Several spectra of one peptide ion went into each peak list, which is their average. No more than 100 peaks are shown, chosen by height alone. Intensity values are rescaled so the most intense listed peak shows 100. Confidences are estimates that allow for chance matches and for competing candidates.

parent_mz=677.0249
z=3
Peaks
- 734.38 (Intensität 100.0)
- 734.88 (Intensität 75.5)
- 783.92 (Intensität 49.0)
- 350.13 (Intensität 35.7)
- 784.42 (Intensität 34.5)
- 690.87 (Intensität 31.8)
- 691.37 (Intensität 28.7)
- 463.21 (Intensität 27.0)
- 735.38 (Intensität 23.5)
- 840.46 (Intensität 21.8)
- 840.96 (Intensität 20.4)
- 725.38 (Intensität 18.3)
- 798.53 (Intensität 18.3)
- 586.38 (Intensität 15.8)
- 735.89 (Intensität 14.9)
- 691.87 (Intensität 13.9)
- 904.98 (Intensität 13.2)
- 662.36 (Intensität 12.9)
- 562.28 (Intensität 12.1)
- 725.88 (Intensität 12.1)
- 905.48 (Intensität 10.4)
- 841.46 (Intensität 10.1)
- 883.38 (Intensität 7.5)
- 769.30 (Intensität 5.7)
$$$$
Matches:
* GYELVSGGTDN[+0.9840]HLVLVNLK - 0.90
Molecular formula: C90H145N23O30
Calculated mass: 2028.0528 Da
Order not shown by the fragments: G1-Y2, G8-H12, L13-V14, L15-K19
What each peak is: 350.13 b3+, 463.21 b4+, 562.28 b5+, 586.38 y5+, 662.36 y12++, 690.87 y13++, 691.37 y13++ iso1, 691.87 y13++ iso2, 725.38 y14-H2O++, 725.88 y14-H2O++ iso1, 734.38 y14++, 734.88 y14++ iso1, 735.38 y14++ iso2, 735.89 y14++ iso3, 783.92 y15++, 784.42 y15++ iso1, 798.53 y7+, 840.46 y16++, 840.96 y16++ iso1, 841.46 y16++ iso2, 904.98 y17++, 905.48 y17++ iso1

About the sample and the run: Sample origin: Zea mays. Acquired with CID fragmentation.